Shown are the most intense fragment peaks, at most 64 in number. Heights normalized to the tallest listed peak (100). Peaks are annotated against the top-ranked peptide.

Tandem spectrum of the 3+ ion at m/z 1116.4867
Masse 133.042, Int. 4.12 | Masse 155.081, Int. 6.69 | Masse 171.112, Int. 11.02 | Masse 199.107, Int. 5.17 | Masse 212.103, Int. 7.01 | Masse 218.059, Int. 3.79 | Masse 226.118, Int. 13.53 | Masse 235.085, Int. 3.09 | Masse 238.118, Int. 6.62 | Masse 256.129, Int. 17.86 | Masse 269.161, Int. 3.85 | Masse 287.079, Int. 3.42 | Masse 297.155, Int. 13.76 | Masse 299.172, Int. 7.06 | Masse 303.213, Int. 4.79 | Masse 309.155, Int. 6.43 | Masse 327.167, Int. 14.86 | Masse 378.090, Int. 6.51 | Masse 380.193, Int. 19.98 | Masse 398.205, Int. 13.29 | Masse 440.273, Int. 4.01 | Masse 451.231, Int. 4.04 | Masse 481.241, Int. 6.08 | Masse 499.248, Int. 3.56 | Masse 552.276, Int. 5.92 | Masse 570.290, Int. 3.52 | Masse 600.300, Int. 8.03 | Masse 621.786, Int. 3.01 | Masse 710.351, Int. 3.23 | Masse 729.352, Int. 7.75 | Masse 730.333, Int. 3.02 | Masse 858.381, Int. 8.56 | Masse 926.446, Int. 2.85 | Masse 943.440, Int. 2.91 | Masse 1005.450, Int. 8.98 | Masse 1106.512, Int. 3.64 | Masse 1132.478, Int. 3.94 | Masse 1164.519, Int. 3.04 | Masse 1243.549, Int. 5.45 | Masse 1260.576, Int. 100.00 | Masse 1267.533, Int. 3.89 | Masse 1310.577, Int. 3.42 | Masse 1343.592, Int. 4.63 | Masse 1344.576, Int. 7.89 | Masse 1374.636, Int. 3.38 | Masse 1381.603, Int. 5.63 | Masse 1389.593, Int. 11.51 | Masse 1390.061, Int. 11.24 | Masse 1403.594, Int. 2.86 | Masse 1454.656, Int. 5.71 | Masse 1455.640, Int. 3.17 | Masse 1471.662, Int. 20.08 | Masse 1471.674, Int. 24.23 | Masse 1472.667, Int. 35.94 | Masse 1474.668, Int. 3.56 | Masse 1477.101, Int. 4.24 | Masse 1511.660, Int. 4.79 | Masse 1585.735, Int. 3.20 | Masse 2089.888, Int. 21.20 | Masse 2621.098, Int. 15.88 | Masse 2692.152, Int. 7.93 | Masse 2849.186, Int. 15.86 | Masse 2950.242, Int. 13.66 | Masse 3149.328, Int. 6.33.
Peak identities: 303.213 -> y2 +RK | 440.273 -> y3 +H | 600.300 -> y4 +C(cam) | 729.352 -> y5 +E | 858.381 -> y6 +E | 1005.450 -> y7 +F | 1106.512 -> y8 +T | 1260.576 -> y10 +PG | 1374.636 -> y11 +N | 1471.674 -> y12 +P | 2089.888 -> y18 | 1310.577 -> y24++ | 1389.593 -> y26++ +SA | 2849.186 -> y27 +A | 2950.242 -> y28 +T | 3149.328 -> y31 +GAA | 199.107 -> b2 +TP | 256.129 -> b3 +G | 327.167 -> b4 +A | 398.205 -> b5 +A | 499.248 -> b6 +T | 570.290 -> b7 +A | 943.440 -> b12 | 1243.549 -> y10-NH3 | 621.786 -> y10-H2O++ | 1454.656 -> y12-NH3 | 238.118 -> b3-H2O | 309.155 -> b4-H2O | 380.193 -> b5-H2O | 481.241 -> b6-H2O | 552.276 -> b7-H2O | 710.351 -> b9-H2O | 171.112 -> a2 | 299.172 -> a4 | 155.081 -> int. PG | 212.103 -> int. PN | 218.059 -> int. C(cam)G | 226.118 -> int. PGA | 297.155 -> int. PGAA | 378.090 -> int. C(cam)GC(cam) | 133.042 -> Imm-C(cam) | 1472.667 -> y12 isotope
Sequence: TPGAATASASGAAEDGAC(cam)GC(cam)LPNPGTFEEC(cam)HRK (prob. 99%)
Modified residues: carbamidomethylation on C18, carbamidomethylation on C20 and carbamidomethylation on C30 | Molecular formula: C135H211N43O51S3 | Calculated mass: 3346.4401 Da | Cleavages seen: 19 of 32 | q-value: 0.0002 | Stretches of unproven order: T1-P2, S8-A9, S10-A12, A13-D15, G16-L21, P24-G25, R32-K33

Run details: Digestion enzyme: trypsin. Recorded on Orbitrap Fusion Lumos.